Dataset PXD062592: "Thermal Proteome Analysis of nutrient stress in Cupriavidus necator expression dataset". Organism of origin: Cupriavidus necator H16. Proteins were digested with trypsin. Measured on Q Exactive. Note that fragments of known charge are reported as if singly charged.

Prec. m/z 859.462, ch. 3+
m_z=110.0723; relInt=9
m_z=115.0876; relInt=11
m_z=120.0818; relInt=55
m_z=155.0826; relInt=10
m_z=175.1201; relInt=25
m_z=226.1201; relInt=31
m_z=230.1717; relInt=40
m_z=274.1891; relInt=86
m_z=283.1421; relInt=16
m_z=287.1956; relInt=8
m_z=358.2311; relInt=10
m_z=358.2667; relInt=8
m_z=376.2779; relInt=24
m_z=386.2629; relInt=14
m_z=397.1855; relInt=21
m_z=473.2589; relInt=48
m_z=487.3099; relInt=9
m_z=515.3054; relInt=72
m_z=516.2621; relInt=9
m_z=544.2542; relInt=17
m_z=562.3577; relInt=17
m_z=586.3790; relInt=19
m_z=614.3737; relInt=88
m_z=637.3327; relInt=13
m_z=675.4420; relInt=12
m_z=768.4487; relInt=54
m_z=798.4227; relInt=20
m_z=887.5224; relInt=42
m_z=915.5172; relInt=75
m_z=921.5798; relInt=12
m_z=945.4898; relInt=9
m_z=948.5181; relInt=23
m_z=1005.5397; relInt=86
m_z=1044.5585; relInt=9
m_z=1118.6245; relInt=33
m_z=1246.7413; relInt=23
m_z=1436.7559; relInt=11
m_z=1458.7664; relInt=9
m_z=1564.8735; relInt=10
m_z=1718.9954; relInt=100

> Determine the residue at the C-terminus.
That is arginine (R).

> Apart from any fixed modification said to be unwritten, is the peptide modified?
Yes; a TMT 6/10/11-plex tag on the N-terminus.

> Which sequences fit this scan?
[+229.1629]-GVEVPGFPQGNFIGPTIFTDVR [99%]

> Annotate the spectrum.
175.1201 y1 +R
274.1891 y2 +V
637.3327 y5 +FTD
948.5181 y8 +PTI
1005.5397 y9 +G
1118.6245 y10 +I
1436.7559 y13 +GNF
287.1956 b1 +[+229.1629]-G
386.2629 b2 +V
515.3054 b3 +E
614.3737 b4 +V
768.4487 b6 +PG
915.5172 b7 +F
1458.7664 b12
358.2667 a2
487.3099 a3
586.3790 a4
887.5224 a7
155.0826 int PG
226.1201 int PQ
283.1421 int PQG
397.1855 int PQGN
544.2542 int PQGNF
120.0818 imm F
230.1717 cleaved tag